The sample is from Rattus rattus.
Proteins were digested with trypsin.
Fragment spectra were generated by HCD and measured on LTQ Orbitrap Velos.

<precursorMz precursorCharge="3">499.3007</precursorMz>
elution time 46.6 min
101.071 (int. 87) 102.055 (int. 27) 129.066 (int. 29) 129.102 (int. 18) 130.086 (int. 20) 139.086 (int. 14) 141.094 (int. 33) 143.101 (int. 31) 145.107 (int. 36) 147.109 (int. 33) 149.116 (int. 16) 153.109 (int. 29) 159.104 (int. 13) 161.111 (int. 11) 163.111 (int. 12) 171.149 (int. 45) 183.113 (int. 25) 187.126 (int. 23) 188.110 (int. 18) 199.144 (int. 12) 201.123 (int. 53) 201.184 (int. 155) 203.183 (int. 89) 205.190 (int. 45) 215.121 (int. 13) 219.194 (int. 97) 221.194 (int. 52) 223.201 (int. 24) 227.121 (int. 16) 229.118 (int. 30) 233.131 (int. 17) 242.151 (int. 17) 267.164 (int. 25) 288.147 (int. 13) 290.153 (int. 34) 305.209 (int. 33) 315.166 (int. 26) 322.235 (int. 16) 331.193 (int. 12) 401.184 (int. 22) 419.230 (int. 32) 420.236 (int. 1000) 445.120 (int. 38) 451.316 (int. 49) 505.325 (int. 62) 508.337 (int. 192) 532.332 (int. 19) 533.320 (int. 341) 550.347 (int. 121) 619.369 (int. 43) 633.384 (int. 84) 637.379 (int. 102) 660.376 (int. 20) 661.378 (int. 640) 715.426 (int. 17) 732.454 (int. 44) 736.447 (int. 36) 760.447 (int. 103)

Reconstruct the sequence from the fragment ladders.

For the precursor at m/z 499.3007 in charge state 3+, the neutral mass is 1494.880 Da.

y series, C-terminal end first, starting from the mass of water plus a proton (19.018):
y1 451.316: +432.298 = K(+304.21)
y2 508.337: +57.021 = G
y3 637.379: +129.042 = E
y4 736.447: +99.068 = V
Delta (MH+ - last y): 759.44 = a gap, left open

Stepping through the b ions from the N-terminus, beginning from a proton (1.007):
b1 420.236: +419.229 = D with the terminal +304.21
b2 533.320: +113.084 = L/I
b3 661.378: +128.058 = Q
b4 760.447: +99.069 = V

Peptide matched to the spectrum: (+304.21)-DIQVVEGK(+304.21), computed mass 1494.887 Da. The ladders do not distinguish L from I.

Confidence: almost certain
Assigned peaks: imm Q = 101.071, imm E = 102.055, int(VV-CO) = 171.149, int(VV) = 199.144, int(VE-CO) = 201.123, int(VE) = 229.118, int(IQ) = 242.151, cleaved tag = 305.209, b1 = 420.236, y1 = 451.316, a2 = 505.325, y2 = 508.337, b2 = 533.320, y3-H2O = 619.369, a3 = 633.384, y3 = 637.379, b3 = 661.378, a4 = 732.454, y4 = 736.447, b4 = 760.447